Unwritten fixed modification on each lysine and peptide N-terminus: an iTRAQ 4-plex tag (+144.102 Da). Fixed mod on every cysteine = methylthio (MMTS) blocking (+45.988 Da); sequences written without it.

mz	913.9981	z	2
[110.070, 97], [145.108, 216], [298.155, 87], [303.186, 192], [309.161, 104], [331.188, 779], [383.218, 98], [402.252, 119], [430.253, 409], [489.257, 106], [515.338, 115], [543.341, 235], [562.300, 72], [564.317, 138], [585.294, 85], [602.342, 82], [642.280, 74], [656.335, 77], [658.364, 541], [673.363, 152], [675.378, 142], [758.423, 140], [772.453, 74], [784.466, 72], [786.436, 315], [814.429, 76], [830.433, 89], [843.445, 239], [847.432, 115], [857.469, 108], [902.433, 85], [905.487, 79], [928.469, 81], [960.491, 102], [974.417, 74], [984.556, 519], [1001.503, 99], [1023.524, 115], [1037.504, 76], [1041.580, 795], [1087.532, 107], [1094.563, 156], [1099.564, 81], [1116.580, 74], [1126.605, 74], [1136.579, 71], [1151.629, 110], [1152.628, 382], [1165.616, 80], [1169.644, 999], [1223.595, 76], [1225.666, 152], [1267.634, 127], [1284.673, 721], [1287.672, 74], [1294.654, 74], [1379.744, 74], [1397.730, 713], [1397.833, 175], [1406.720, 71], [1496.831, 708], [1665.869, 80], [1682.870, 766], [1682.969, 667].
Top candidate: WVLDQGPTIALWGAR
Confidence: confident, 99%
PTMs: only the fixed ones
Formula: C83[13C]3H131N22[15N]O21
Precursor error: -7.9 ppm
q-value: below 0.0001
From protein: Aldo/keto reductase (DN052_13790, A0A2W1KC93)
Measured neutral mass: 1825.982 Da
Order taken from the database: P7-A10, W12-R15
Fragment annotation: 489.257 -> y4 | 602.342 -> y5 | 984.556 -> y9 | 1041.580 -> y10 | 1169.644 -> y11 | 1284.673 -> y12 | 1397.730 -> y13 | 1496.831 -> y14 | 331.188 -> b1 | 430.253 -> b2 | 543.341 -> b3 | 658.364 -> b4 | 786.436 -> b5 | 843.445 -> b6 | 1225.666 -> b10 | 1151.629 -> y11-H2O | 1152.628 -> y11-NH3 | 1267.634 -> y12-NH3 | 1379.744 -> y13-H2O | 1023.524 -> b8-H2O | 515.338 -> a3 | 905.487 -> prec-NH3²⁺ | 145.108 -> cleaved tag

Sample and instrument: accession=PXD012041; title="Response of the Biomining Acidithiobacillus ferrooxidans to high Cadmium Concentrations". The sample comes from Acidithiobacillus ferrooxidans ATCC 53993. Cells washed, sonicated; proteins precipitated, reduced (TCEP), alkylated (MMTS), trypsin-digested, iTRAQ 4-plex labelled (114 control, 115 adapted 100 mM CdSO4, 116 75 mM CdSO4 shock), pooled; nanoLC C18 250 min gradient, TripleTOF 5600 IDA. Proteolytic enzyme: trypsin. Mass spectrometer used: TripleTOF 5600.